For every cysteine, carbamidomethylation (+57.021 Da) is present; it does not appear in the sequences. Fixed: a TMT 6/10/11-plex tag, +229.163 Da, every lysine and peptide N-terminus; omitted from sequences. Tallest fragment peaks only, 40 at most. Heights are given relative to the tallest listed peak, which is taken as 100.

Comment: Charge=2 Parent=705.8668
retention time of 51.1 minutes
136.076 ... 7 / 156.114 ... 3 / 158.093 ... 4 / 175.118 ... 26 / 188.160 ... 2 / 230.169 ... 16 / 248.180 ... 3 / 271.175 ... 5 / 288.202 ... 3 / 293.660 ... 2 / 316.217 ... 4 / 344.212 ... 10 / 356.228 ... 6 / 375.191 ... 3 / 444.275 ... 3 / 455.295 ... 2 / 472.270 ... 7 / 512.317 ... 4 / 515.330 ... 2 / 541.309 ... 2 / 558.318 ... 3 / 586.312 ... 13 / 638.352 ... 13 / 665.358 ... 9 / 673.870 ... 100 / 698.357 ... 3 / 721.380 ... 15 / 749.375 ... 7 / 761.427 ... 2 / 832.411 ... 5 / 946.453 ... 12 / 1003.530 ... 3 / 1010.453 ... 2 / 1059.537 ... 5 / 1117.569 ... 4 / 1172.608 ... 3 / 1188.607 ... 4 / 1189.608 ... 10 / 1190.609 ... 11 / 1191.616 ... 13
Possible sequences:
1. NQNYM[Oxidation]NILR | very strong
Modified residues: oxidation on M5
Elemental formula: C57[13C]4H100N17[15N]O18S
Theoretical neutral mass: 1409.7288 Da
Precursor error: -6.9 ppm
Explained intensity: 72%
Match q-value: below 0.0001
Protein's organism: Mus musculus
Precursor neutral mass: 1409.719 Da
Order not shown by the fragments: none
Ion assignments:
mz,ion
136.076,imm. Y
158.093,y1-NH3
175.118,y1
230.169,whole tag
271.175,y2-NH3
288.202,y2
316.217,a1
344.212,b1
444.275,a2
472.270,b2
515.330,y4
558.318,a3
586.312,b3
673.870,parent-CH4SO²⁺
721.380,a4
749.375,b4
761.427,y6-CH4SO
832.411,b5-CH4SO
946.453,b6-CH4SO
1003.530,y8-CH4SO
1010.453,b6
1059.537,b7-CH4SO

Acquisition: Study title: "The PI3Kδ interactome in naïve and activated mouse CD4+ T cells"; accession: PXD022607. The sample was taken from Mus musculus. The sample: material: CD4+ T cell blasts; extract: streptavidin affinity purification; mixed: p110δ-AviTag vs control pull-down, unstimulated vs TCR-stimulated. The proteins underwent trypsin digestion. Note that the data were acquired on Q Exactive Plus with HCD fragmentation.